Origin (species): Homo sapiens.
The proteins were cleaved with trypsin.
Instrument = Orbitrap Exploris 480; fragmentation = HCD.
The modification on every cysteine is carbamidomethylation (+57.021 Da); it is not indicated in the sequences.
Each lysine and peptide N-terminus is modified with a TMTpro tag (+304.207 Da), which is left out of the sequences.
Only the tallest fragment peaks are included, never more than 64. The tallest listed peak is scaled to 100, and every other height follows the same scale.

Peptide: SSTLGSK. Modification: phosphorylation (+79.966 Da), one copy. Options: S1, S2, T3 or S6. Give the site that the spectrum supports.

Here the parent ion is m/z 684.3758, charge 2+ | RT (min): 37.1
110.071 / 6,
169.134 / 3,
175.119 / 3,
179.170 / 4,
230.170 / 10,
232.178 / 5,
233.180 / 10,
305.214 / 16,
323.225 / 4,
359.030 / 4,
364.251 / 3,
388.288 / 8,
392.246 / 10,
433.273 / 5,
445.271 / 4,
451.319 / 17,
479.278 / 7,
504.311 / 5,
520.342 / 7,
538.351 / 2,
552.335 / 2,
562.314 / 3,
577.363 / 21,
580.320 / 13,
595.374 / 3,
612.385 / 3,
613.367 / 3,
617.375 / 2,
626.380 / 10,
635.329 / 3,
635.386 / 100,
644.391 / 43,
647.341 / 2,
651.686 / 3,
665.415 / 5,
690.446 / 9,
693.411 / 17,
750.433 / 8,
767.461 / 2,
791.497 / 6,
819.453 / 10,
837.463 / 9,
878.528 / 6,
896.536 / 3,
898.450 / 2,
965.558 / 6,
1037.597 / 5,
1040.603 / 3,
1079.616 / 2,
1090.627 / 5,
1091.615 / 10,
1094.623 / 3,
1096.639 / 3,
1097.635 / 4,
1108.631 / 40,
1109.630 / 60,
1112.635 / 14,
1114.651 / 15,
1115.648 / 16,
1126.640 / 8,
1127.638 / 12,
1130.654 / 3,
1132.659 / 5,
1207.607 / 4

The modification is located at S6, i.e. SSTLGS[Phospho]K. Take b3 at 580.320, b4 at 693.411 and b5 at 750.433: this evidence fits S6 and not T3. Ion evidence (b3 at 580.320, b4 at 693.411 and b5 at 750.433) fits S6, not S2. S6 fits b1 at 392.246, b3 at 580.320 and b4 at 693.411; the alternative, S1, fails to.

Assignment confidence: near certain
Annotation: 635.386 (prec-H3PO4^2); 577.363 (y3-H3PO4); 451.319 (y1); 693.411 (b4); 305.214 (tag ion); 580.320 (b3); 392.246 (b1); 819.453 (b6-H3PO4); 690.446 (y4-H3PO4); 750.433 (b5); 479.278 (b2); 520.342 (y2-H3PO4); 878.528 (y6-H3PO4); 791.497 (y5-H3PO4); 665.415 (a4); 562.314 (b3-H2O); 364.251 (a1); 552.335 (a3)